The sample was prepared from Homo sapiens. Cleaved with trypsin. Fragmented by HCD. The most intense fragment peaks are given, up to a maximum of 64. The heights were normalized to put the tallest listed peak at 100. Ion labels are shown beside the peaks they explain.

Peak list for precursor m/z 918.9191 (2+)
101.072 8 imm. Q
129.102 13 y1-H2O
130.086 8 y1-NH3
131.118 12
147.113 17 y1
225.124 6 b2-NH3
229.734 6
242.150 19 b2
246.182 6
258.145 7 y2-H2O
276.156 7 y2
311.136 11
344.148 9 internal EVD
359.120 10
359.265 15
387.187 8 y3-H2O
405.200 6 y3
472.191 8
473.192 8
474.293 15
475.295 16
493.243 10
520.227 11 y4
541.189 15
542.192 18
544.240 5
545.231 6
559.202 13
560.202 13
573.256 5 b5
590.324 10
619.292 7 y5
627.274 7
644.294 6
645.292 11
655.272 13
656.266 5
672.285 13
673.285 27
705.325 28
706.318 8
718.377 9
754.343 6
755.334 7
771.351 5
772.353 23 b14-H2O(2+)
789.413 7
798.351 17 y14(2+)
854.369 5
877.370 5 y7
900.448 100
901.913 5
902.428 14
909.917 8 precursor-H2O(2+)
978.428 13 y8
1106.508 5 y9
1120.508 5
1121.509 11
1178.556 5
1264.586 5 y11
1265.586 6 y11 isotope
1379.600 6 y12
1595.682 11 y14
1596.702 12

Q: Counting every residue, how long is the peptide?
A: 16 residues in total.

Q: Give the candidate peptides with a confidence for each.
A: LQSEDSAKTEEVDEEK
Confidence in the match: 99%

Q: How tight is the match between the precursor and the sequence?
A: The calculated m/z equals 918.9209; accordingly, the error equals -2.0 ppm.